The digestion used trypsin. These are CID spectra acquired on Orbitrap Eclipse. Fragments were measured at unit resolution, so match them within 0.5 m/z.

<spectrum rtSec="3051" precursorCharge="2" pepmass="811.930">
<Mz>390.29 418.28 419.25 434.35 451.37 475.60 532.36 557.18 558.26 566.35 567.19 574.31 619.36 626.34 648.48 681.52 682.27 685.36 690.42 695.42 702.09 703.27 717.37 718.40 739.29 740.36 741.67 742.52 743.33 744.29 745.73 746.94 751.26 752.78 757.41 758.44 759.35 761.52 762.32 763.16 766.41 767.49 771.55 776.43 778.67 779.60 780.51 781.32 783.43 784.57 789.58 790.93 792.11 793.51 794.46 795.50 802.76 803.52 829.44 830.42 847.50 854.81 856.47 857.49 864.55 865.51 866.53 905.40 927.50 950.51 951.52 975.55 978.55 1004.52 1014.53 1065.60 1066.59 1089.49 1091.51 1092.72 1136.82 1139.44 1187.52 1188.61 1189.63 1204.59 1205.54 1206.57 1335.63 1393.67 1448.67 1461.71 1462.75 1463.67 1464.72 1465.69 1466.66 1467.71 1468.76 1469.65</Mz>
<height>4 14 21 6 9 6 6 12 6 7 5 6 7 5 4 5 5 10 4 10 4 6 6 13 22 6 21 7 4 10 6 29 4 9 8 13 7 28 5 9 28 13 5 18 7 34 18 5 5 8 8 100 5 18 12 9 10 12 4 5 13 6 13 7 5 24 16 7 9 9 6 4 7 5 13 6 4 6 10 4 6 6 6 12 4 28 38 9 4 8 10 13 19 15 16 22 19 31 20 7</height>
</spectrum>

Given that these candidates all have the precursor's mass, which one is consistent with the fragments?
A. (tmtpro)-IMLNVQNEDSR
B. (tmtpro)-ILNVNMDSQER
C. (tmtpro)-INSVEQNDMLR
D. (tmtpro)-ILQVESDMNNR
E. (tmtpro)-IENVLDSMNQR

C - (tmtpro)-INSVEQNDMLR. Matches (b and y ions) = 5 for A, 6 for B, 17 for C, 7 for D and 4 for E.

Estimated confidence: 99%
What each peak is: 390.29 = a(1); 418.28 = b(1); 419.25 = y(3); 532.36 = b(2); 619.36 = b(3); 690.42 = a(4); 718.40 = b(4); 776.43 = y(6); 829.44 = b(5)-H2O; 830.42 = b(5)-NH3; 847.50 = b(5); 905.40 = y(7); 975.55 = b(6); 1004.52 = y(8); 1089.49 = b(7); 1091.51 = y(9); 1204.59 = b(8); 1205.54 = y(10); 1206.57 = y(10)+i; 1335.63 = b(9); 1448.67 = b(10)